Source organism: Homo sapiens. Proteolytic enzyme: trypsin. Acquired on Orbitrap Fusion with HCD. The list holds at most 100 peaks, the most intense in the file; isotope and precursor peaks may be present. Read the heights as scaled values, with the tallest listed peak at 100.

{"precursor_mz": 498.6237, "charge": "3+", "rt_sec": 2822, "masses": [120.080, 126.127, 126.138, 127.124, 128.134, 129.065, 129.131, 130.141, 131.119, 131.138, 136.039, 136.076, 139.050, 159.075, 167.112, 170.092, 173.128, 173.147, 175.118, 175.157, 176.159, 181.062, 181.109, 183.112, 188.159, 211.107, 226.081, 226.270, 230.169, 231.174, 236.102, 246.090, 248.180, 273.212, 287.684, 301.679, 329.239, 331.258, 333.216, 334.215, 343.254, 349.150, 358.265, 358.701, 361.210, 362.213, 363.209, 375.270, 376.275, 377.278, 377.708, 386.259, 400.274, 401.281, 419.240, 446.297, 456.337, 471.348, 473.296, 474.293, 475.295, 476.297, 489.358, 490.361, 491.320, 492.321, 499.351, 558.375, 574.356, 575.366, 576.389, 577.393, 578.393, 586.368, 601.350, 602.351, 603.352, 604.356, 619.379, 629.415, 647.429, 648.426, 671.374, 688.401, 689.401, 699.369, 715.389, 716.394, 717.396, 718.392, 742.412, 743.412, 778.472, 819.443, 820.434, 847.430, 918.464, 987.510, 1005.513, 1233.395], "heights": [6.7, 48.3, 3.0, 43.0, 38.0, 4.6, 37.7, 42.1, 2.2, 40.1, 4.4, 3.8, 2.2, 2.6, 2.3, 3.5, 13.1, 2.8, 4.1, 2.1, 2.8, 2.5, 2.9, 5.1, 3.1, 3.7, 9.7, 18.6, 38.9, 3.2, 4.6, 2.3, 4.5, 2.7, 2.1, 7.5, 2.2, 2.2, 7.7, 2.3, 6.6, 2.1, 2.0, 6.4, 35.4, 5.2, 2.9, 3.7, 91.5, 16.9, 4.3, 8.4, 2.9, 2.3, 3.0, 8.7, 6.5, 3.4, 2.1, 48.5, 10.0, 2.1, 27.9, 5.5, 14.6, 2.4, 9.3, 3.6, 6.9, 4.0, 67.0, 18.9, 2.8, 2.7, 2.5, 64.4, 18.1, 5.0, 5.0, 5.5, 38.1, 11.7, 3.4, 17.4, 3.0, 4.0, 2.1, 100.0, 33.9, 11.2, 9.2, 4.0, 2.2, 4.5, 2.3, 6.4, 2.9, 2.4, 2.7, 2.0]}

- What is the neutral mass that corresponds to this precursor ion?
  From (m/z − 1.00728) × 3 we get 1492.849 Da.

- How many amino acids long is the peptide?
  A total of 9 residues.

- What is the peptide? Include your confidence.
  (+229.16)-MLQNMASIK(+229.16)
Conf.: firm

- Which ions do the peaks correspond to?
  - tag reporter, 126.13
- tag reporter, 127.12
- tag reporter, 128.13
- tag reporter, 129.13
- tag reporter, 130.14
- tag reporter, 131.14
- int AS, 159.08
- intact tag, 230.17
- intact tag 13C, 231.17
- int NM, 246.09
- a1+, 333.22
- y1-H2O+, 358.27
- b1+, 361.21
- b1+ 13C, 362.21
- y1+, 376.28
- y1+ 13C, 377.28
- a2+, 446.30
- y2-H2O+, 471.35
- b2+, 474.29
- b2+ 13C, 475.30
- b2+ 13C2, 476.30
- y2+, 489.36
- y2+ 13C, 490.36
- y3-H2O+, 558.38
- a3+, 574.36
- y3+, 576.39
- y3+ 13C, 577.39
- y3+ 13C2, 578.39
- b3+, 602.35
- b3+ 13C, 603.35
- b3+ 13C2, 604.36
- y4-H2O+, 629.42
- y4+, 647.43
- y4+ 13C, 648.43
- a4+, 688.40
- a4+ 13C, 689.40
- b4-NH3+, 699.37
- b4+, 716.39
- b4+ 13C, 717.40
- y5+, 778.47
- a5+, 819.44
- b5+, 847.43
- b6+, 918.46

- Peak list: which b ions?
  b1, b2, b3, b4, b5 and b6.

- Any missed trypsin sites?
  There are none.

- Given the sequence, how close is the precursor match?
  Calculated m/z 498.6243 implies an error of -1.2 ppm.

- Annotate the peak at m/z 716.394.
  Peak at m/z 716.394, assigned b4+: the first 4 residues (MLQN), charge 1+.